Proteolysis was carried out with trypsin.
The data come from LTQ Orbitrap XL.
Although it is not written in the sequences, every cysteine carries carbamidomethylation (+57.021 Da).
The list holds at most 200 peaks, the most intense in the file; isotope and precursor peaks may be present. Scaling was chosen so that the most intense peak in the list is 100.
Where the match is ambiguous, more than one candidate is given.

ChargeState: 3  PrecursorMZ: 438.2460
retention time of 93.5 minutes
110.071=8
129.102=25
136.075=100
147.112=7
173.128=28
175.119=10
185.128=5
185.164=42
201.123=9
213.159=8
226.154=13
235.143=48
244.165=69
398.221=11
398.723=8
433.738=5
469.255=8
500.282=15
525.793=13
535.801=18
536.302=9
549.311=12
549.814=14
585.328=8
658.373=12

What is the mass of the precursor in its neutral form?
Take the m/z, subtract 1.00728, multiply what remains by 3, and you get 1311.716 Da.

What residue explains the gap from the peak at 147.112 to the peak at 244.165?
The gap amounts to 97.053; the matching residue is proline (P) at residue mass 97.053.

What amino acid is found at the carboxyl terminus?
K, lysine.

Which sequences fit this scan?
YVIAAHAIETPK
Certainty: 99%

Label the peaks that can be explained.
y1+ = 147.11 | y2+ = 244.17 | y6+ = 658.37 | y7++ = 398.22 | y8++ = 433.74 | y9++ = 469.26 | y10++ = 525.79 | y1-H2O+ = 129.10 | y2-H2O+ = 226.15 | b5-H2O+ = 500.28 | a2+ = 235.14 | internal-IA = 185.13 | internal-VI-CO = 185.16 | internal-VI = 213.16 | imm. H = 110.07 | imm. Y = 136.08 | y7++ M+1 = 398.72

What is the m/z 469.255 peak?
That peak, m/z 469.255, is y9++: the last 9 residues (AAHAIETPK), charge 2+.

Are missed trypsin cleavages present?
The peptide contains none.

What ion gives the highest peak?
m/z 136.075 is imm. Y: the immonium ion of tyrosine.